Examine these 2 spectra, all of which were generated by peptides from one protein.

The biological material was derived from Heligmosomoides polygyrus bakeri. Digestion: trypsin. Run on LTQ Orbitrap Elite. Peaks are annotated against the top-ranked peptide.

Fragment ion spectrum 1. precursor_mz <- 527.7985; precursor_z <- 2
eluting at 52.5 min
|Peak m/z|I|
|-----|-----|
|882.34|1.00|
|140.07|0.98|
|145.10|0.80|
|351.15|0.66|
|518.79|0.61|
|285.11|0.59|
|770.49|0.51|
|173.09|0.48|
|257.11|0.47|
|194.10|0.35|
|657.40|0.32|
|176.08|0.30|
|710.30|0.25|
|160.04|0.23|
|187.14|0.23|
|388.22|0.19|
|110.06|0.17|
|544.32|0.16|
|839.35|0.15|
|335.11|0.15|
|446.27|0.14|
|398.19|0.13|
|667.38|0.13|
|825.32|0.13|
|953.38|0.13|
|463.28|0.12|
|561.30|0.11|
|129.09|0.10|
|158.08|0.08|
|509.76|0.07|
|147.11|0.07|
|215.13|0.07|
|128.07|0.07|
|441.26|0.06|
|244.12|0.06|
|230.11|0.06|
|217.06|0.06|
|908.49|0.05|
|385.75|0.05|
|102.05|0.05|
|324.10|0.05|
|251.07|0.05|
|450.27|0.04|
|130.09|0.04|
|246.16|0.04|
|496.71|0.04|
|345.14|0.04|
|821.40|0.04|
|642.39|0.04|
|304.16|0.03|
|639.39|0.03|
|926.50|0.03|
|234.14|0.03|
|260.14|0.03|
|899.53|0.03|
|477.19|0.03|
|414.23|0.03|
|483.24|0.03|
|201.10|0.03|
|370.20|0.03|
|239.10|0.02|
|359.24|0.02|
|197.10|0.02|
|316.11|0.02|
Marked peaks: 285.11 = b2 | 770.49 = y7 | 257.11 = a2 | 657.40 = y6 | 388.22 = y4 | 544.32 = y5 | 398.19 = b3 | 667.38 = b5 | 147.11 = y1 | 128.07 = a1 | 441.26 = y8-18^2 | 908.49 = b8 | 385.75 = y7^2 | 450.27 = y8^2 | 130.09 = y1-17 | 639.39 = y6-18 | 234.14 = y2 | 899.53 = y8
Interpretation: [Delta:H(2)C(2)]-EELLRPGSK
Posterior probability: 85%

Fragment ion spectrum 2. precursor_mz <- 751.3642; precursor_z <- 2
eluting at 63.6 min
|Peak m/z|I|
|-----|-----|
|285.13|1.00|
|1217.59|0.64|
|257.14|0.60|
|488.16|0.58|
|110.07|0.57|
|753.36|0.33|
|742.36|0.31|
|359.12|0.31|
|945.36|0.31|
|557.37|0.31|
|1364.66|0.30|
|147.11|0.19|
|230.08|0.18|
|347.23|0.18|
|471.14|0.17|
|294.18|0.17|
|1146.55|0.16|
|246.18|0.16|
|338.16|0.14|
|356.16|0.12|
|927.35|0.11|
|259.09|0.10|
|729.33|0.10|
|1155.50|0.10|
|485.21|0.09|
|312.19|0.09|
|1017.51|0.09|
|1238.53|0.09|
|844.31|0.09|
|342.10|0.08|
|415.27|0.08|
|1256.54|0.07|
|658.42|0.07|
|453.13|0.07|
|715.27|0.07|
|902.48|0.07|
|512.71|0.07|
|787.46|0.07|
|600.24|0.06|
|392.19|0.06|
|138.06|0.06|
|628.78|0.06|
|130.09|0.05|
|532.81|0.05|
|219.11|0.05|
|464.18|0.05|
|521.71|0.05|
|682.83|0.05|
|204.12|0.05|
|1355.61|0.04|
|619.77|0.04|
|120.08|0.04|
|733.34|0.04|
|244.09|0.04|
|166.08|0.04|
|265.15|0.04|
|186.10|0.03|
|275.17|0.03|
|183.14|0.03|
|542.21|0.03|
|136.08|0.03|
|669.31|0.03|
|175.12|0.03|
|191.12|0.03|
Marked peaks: 285.13 = b2 | 1217.59 = y11 | 257.14 = a2 | 110.07 = imm(H) | 742.36 = p-18^2 | 945.36 = b8 | 557.37 = y5 | 1364.66 = y12 | 147.11 = y1 | 347.23 = y3 | 1146.55 = y10 | 246.18 = y2 | 338.16 = b3-18 | 927.35 = b8-18 | 1155.50 = b10 | 485.21 = b4 | 1017.51 = y9 | 1238.53 = b11-18 | 844.31 = b7 | 1256.54 = b11 | 658.42 = y6 | 715.27 = b6 | 902.48 = y8 | 787.46 = y7 | 600.24 = b5 | 628.78 = b11^2 | 130.09 = y1-17 | 464.18 = b8-18^2 | 521.71 = b9^2 | 682.83 = y12^2 | 1355.61 = b12 | 619.77 = b11-18^2 | 120.08 = imm(F) | 669.31 = b12-18^2
Interpretation: HFAEDDQ[Deamidated]TPLTVK
Posterior probability: 99%

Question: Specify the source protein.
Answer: Inhibitor_I29 domain-containing protein (HPBE_LOCUS856, A0A183F3W3).

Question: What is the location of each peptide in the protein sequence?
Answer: EELLRPGSK (54-62), HFAEDDQTPLTVK (77-89).

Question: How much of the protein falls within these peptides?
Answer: 15% coverage, from 22 of 143 residues.